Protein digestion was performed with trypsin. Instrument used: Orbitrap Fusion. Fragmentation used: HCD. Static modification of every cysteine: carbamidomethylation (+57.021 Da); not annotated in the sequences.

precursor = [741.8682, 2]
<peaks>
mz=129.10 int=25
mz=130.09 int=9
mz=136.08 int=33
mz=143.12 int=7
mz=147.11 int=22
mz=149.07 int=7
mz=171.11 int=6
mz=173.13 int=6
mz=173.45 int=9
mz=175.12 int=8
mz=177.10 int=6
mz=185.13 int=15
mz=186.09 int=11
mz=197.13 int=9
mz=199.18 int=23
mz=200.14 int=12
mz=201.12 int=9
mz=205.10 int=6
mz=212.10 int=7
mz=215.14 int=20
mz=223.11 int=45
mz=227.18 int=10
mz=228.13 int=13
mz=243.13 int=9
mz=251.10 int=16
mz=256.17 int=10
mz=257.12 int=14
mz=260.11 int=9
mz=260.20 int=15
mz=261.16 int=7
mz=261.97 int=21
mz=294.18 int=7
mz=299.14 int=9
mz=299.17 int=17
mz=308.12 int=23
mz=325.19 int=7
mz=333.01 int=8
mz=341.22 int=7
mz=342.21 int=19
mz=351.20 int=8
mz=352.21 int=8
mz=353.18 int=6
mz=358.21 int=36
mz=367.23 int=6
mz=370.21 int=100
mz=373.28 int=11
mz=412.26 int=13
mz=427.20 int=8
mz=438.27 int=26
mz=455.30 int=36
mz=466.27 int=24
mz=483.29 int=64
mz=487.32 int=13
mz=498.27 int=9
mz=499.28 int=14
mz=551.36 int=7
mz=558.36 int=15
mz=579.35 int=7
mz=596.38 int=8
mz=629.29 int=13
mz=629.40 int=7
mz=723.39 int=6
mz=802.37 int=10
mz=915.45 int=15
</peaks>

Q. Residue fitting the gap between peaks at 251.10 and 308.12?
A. The observed gap, 57.02, agrees with the residue mass of glycine (G), 57.02.

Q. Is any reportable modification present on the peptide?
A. None.

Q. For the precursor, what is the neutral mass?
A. In daltons, 1481.722, from (m/z − 1.00728) × 2.

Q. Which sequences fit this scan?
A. SYGFILNNTDPNK 99%

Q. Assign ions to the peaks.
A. y1 (147.11), y2 (261.16), y3 (358.21), y7 (802.37), y8 (915.45), b2 (251.10), b3 (308.12), y1-H2O (129.10), y1-NH3 (130.09), a2 (223.11), internal ILN (341.22), immonium Y (136.08)

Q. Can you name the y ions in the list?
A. y1, y2, y3, y7 and y8.

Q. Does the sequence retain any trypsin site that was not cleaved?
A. Count: 0.